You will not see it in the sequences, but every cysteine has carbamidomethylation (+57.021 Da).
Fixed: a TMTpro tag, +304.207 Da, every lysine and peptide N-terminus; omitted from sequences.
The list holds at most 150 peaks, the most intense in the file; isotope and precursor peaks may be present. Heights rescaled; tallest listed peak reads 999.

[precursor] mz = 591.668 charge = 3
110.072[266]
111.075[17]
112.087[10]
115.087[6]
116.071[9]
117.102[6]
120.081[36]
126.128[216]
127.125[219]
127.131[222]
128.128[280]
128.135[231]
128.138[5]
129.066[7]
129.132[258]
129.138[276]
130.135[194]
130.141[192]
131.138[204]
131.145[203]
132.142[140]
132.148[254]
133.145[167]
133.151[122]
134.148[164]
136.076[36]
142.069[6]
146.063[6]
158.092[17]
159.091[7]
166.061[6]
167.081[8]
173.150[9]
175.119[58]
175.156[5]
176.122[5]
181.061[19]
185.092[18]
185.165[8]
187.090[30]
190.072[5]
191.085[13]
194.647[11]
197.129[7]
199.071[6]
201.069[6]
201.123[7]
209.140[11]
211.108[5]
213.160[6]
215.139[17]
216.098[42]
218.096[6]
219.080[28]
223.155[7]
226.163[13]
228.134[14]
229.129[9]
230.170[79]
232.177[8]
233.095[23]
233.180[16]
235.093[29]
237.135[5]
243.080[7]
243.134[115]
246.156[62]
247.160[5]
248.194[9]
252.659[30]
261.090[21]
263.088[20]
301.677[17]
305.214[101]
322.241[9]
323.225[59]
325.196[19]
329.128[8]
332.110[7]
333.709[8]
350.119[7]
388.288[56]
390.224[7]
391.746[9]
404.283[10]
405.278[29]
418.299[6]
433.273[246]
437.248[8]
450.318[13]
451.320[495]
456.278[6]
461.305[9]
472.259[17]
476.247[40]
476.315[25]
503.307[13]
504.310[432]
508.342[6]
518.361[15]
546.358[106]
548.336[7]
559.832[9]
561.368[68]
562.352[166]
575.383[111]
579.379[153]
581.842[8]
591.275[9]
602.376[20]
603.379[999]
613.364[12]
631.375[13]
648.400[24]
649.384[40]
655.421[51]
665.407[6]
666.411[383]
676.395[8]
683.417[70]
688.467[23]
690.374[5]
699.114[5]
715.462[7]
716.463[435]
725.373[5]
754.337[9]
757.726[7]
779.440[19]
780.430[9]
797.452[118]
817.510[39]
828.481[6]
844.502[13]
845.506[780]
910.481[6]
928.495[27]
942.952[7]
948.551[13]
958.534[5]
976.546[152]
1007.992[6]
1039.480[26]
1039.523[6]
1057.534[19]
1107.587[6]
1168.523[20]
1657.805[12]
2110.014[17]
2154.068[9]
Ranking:
1. QAVIEMMSQK	0.99
Calculated monoisotopic mass: 1771.9822 Da
Explained intensity: 84%
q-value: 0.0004
Protein: Prefoldin subunit 5 (PFDN5, A0A9F2N7D4)
Species: Python bivittatus
Residues the ladder does not order: none
Ion assignments: reporter 126.13, reporter 127.13, reporter 127.13, reporter 128.13, reporter 128.14, reporter 128.14, reporter 129.13, reporter 129.14, reporter 130.14, reporter 130.14, reporter 131.14, reporter 131.15, reporter 132.14, reporter 132.15, reporter 133.15, reporter 133.15, reporter 134.15, int VI-CO 185.17, int MS-CO 191.09, int MS-H2O 201.07, int VI 213.16, int IE-CO 215.14, int SQ 216.10, int MS 219.08, y1^2 226.16, int EM-CO 233.10, int MM-CO 235.09, int EM-H2O 243.08, int IE 243.13, int EM 261.09, int MM 263.09, cleaved tag 305.21, y3-NH3^2 325.20, int MMS-H2O 332.11, y3^2 333.71, int MMS 350.12, y4-H2O^2 390.22, a1 405.28, b1 433.27, y1 451.32, a2 476.32, b2 504.31, y2-H2O 561.37, y2-NH3 562.35, a3 575.38, y2 579.38, b3 603.38, y3-H2O 648.40, y3-NH3 649.38, y3 666.41, a4 688.47, b4 716.46, y4-H2O 779.44, y4-NH3 780.43, y4 797.45, a5 817.51, b5-NH3 828.48, b5 845.51, y5-H2O 910.48, y5 928.50, a6 948.55, b6-H2O 958.53, b6 976.55, y6-H2O 1039.52, y6 1057.53, b7 1107.59

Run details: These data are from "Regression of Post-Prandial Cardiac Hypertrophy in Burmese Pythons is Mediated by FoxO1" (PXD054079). Organism of origin: Python bivittatus. Experimental condition: material: heart ventricle tissue; mixed: pooled feeding timepoints (TMT multiplex). Digest: trypsin. For these measurements the instrument was Q Exactive HF-X. These are deconvoluted peaks, so an ion of higher charge, the precursor included, can appear at its 1+ m/z.